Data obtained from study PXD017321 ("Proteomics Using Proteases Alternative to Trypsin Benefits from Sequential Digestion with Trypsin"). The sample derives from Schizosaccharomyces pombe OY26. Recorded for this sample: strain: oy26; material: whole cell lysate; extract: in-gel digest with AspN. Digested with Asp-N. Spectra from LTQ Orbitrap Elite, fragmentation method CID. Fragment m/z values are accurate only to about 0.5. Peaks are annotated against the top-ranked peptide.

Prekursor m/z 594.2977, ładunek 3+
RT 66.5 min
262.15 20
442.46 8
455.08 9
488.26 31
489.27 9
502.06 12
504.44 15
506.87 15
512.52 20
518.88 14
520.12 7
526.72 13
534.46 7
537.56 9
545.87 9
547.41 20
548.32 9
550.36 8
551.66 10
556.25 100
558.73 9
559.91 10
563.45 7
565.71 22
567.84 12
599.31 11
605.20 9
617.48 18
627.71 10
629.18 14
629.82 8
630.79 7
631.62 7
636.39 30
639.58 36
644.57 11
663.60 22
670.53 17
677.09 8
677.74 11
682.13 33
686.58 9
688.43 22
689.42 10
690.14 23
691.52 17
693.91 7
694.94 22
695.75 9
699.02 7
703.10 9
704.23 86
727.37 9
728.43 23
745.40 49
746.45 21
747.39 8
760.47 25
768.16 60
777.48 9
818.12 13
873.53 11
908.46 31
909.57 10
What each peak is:
y2 +DK 262.15
y4 +PE 488.26
y6 +SL 688.43
y8 +YG 908.46
y12^2 639.58
y13^2 +E 704.23
y14^2 +K 768.16
y15^3 +M 556.25
b8 873.53
b14^2 760.47
b15^2 +D 818.12
b5-H2O 599.31
y9^2 or b9^2 518.88
y10^2 or b10^2 547.41
b7-H2O or y7-H2O 727.37
y7-NH3 or b7-NH3 728.43
y7 or b7 745.40
y4+i 489.27
y6+i 689.42
y8+i 909.57
Peptide call: DMKELAGKYGSLPEDK
Conf.: 99%
Intensity explained: 51%; Bond coverage: 9 of 15; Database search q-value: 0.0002; From protein: Putative phosphoserine aminotransferase (SPAC1F12.07, Q10349); Protein positions: 134-149; Species: Schizosaccharomyces pombe; Measured neutral mass: 1779.871 Da; Stretches of unproven order: L5-K8, Y9-G10, S11-L12, P13-E14